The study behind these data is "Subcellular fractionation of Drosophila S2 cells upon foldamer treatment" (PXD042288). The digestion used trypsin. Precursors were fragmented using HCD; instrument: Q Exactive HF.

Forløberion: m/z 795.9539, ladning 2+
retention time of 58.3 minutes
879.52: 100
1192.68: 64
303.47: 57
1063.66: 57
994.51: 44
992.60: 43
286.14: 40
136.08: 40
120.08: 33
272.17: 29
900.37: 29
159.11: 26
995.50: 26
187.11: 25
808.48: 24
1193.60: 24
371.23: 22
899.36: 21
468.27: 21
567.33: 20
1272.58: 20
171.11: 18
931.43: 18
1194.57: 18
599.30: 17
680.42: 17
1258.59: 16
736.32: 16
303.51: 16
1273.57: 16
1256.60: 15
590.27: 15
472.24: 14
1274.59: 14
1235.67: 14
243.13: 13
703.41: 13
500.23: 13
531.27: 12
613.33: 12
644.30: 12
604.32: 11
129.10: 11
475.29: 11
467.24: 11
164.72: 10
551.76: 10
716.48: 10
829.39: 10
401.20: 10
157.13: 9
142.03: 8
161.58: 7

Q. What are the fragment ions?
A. y4+ 468.27 | y5+ +V 567.33 | y6+ +L 680.42 | y7+ +Q 808.48 | y8+ +A 879.52 | y9+ +I 992.60 | y10+ +A 1063.66 | y11+ +E 1192.68 | b2+ +VA 171.11 | b3+ +D 286.14 | b6+ +IEA 599.30

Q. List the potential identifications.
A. VADIEAIAQLVHGVR
Chance of being right: 99%

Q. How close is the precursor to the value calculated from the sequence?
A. Using the theoretical m/z of 795.9517, one obtains an error of +2.7 ppm.

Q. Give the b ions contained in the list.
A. b2, b3 and b6.

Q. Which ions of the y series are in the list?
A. y4, y5, y6, y7, y8, y9, y10 and y11.